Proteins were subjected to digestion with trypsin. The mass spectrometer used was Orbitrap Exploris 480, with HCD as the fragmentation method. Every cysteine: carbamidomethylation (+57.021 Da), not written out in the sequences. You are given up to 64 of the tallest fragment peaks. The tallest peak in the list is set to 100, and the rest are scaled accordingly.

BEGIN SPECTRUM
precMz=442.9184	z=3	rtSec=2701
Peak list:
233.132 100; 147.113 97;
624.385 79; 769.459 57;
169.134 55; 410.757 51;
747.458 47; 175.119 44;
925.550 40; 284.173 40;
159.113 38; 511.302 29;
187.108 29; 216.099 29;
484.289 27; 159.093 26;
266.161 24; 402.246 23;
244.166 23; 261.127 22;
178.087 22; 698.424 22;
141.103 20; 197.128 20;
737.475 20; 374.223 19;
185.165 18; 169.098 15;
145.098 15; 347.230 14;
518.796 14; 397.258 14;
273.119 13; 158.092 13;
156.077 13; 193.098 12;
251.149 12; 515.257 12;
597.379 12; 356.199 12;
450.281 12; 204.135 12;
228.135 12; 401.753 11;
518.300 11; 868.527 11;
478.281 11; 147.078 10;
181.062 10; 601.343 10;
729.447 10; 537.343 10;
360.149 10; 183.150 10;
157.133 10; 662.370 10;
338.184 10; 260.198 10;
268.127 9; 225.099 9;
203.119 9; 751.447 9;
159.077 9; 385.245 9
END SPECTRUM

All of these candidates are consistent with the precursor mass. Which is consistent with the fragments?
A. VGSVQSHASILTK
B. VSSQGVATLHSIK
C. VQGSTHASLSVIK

VSSQGVATLHSIK (B).

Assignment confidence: 99%
Fragment matches:
147.113: y1
159.113: a2
169.098: b2-H2O
187.108: b2
228.135: internal GVA
260.198: y2
273.119: internal SQG
338.184: internal LHS
347.230: y3
360.149: internal SSQG
385.245: internal VATL
484.289: y4
518.300: y10-H2O^2+
518.796: y10-NH3^2+
597.379: y5
698.424: y6
751.447: y7-H2O
769.459: y7
868.527: y8
925.550: y9